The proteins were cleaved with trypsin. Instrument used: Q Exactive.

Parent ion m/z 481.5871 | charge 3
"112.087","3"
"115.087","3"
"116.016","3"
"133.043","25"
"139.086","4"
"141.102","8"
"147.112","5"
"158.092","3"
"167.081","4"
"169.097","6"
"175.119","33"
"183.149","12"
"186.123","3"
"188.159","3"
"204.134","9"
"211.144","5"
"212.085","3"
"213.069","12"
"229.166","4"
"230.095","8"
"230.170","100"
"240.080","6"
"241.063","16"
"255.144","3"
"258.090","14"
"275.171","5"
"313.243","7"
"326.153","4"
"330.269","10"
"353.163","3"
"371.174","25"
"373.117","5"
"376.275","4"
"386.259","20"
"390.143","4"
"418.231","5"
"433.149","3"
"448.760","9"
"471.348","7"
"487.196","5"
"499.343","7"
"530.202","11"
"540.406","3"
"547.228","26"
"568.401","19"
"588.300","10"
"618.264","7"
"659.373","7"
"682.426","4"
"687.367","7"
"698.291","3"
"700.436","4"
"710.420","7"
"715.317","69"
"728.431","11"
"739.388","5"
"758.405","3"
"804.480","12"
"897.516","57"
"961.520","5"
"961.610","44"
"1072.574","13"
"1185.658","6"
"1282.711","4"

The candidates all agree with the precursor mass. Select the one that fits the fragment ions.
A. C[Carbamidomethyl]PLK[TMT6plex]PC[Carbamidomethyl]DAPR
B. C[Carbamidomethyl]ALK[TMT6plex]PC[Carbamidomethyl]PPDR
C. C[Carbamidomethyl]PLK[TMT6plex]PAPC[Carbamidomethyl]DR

C. Compare the matched b and y ions: 9 for A, 3 for B and 11 for C.

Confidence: 0.99
Explained peaks: 112.087 = R-NH3 immonium, 133.043 = a1+, 158.092 = y1-NH3+, 175.119 = y1+, 230.095 = a2+, 230.170 = tag ion, 240.080 = b2-H2O+, 258.090 = b2+, 353.163 = b3-H2O+, 371.174 = b3+, 373.117 = internal-PC[Carbamidomethyl]D, 433.149 = y3-NH3+, 448.760 = b6++, 530.202 = y4-NH3+, 547.228 = y4+, 568.401 = internal-PLK[TMT6plex], 618.264 = y5+, 698.291 = y6-NH3+, 700.436 = a4+, 710.420 = b4-H2O+, 715.317 = y6+, 728.431 = b4+, 1072.574 = y7+, 1185.658 = y8+, 1282.711 = y9+